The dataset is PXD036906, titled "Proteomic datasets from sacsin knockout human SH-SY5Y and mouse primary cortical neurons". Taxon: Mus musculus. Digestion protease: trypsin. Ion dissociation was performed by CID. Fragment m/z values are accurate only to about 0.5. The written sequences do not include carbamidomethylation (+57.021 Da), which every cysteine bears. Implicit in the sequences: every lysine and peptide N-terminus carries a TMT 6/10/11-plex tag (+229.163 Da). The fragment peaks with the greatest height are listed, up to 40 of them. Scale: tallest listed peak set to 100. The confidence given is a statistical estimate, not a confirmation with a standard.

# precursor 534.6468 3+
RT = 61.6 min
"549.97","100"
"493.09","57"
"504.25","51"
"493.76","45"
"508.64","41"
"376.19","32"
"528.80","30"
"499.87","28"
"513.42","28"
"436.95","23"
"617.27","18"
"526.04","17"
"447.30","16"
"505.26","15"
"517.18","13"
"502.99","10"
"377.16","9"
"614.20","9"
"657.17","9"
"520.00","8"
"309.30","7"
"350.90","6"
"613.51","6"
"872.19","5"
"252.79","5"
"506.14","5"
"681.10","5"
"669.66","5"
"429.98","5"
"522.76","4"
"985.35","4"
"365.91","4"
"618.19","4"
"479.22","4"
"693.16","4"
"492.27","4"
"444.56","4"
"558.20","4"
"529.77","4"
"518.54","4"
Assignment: EEQQQLLQK, probability 99%
Molecular formula: C64[13C]8H122N16[15N]2O22; Precursor error: -0.3 ppm; Share of listed intensity explained: 65%; Backbone bonds with an ion: 6 of 8; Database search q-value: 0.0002; Residues whose order the peaks leave open: E1-Q3
Ions assigned: 252.79 (y2^2); 309.30 (y3^2); 365.91 (y4^2); 376.19 (y1); 377.16 (y1 isotope); 429.98 (y5^2); 436.95 (b5^2); 493.09 (b6^2); 493.76 (y6^2); 504.25 (y2); 505.26 (y2 isotope); 528.80 (precursor-H2O^3); 549.97 (b7^2); 614.20 (b8^2); 617.27 (y3); 618.19 (y3 isotope); 872.19 (b5); 985.35 (b6)